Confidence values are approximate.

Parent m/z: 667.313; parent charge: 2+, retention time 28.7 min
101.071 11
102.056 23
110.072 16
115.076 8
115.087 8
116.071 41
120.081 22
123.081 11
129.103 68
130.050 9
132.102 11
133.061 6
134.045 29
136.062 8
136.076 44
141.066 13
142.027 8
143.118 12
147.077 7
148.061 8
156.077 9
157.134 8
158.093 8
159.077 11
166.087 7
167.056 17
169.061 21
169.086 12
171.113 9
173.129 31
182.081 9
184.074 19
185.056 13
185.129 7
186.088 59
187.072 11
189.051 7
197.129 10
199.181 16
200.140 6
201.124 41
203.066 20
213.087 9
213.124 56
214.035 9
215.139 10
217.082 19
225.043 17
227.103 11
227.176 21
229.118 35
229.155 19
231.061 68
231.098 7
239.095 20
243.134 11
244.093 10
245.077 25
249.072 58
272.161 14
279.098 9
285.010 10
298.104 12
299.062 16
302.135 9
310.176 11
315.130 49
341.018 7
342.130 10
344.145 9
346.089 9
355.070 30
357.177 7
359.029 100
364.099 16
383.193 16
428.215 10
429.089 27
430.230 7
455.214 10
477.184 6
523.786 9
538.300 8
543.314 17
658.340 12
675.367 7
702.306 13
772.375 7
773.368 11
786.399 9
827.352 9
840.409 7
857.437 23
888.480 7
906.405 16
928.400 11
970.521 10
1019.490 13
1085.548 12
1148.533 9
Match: ANEIKTEALDDD
Reliability: near certain, 99%
Molecular formula: C54H88N14O25
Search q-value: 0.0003
Source protein: Homeobox-containing protein 1 (Hmbox1, Q8BJA3)
Measured neutral mass: 1332.611 Da
Order not shown by the fragments: A1-N2, K5-E7
Ions assigned:
102.06: E immonium
134.05: y1
158.09: a2
169.06: b2-NH3
186.09: b2
231.06: y2-H2O
249.07: y2
298.10: b3-NH3
302.14: TEA internal
315.13: b3
344.15: LDD internal
346.09: y3-H2O
357.18: NEI internal
364.10: y3
428.22: b4
430.23: KTEA internal
477.18: y4
538.30: b5-H2O
786.40: b7
840.41: b8-NH3
857.44: b8
906.41: y8
970.52: b9
1019.49: y9
1085.55: b10
1148.53: y10

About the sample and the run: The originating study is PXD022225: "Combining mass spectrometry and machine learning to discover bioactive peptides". Source organism: Mus musculus. Peptidome map of seven metabolically active mouse tissues (liver, muscle, ileum, brain, pancreas, epididymal and subcutaneous fat) from four diabetes-research mouse groups: leptin receptor-deficient db/db versus db/+ on C57BL/KS, and C57BL/6J on low-fat versus high-fat diet, with 12 animals per group. The data were used to train a machine learning model that ranks candidate bioactive peptides, some of which were then tested for function. The sample: material: brain; strain: C57BL/KS; genotype: Lepr db/+; health: lean control; time: age 15 weeks. No protease was used to prepare these peptides. Fragmented by HCD.